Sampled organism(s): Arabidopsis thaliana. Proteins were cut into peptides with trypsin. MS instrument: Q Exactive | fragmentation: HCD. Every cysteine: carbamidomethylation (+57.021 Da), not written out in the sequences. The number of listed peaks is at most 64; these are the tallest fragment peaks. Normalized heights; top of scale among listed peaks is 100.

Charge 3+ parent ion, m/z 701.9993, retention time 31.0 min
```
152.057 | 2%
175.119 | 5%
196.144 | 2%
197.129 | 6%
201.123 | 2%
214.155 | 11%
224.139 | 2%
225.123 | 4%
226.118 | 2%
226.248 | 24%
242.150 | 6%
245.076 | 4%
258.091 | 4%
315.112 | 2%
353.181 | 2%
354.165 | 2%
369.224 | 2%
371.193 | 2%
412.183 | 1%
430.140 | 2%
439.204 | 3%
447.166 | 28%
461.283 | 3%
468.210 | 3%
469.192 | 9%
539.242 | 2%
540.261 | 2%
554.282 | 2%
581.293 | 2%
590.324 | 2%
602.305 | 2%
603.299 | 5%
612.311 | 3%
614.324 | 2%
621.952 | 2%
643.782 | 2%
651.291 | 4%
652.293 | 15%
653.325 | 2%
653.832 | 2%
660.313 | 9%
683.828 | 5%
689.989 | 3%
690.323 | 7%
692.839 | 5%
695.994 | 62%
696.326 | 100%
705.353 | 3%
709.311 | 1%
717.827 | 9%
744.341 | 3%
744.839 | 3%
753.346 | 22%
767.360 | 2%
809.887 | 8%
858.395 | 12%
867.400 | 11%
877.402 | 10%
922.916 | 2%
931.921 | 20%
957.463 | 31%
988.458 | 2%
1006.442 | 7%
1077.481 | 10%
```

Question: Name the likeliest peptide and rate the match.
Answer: QLEDIADNKAEGDDESAKR - very strong, 99%

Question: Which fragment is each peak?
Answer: 175.119 y1, 214.155 a2, 224.139 b2-H2O, 225.123 b2-NH3, 242.150 b2, 245.076 internal-ED, 353.181 y6++, 354.165 b3-NH3, 371.193 b3, 439.204 y8++, 461.283 y4, 468.210 b4-H2O, 469.192 b4-NH3, 539.242 y10++, 581.293 b5-H2O, 590.324 y5, 660.313 y12++, 695.994 precursor-H2O+++, 696.326 precursor-NH3+++, 705.353 y6, 709.311 y13-NH3++, 717.827 y13++, 744.341 y14-H2O++, 744.839 y14-H2O++ isotope, 753.346 y14++, 767.360 b7-H2O, 809.887 y15++, 858.395 y16-H2O++, 867.400 y16++, 877.402 y8, 922.916 y17-H2O++, 931.921 y17++, 988.458 y18++, 1006.442 y9, 1077.481 y10

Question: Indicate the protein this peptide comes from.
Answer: TSA1-like protein (NAI2, Q9LSB4), residues 322 to 340 (shared; other genes: 2).

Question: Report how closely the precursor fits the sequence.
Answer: Calc. m/z 701.9978, error +2.1 ppm.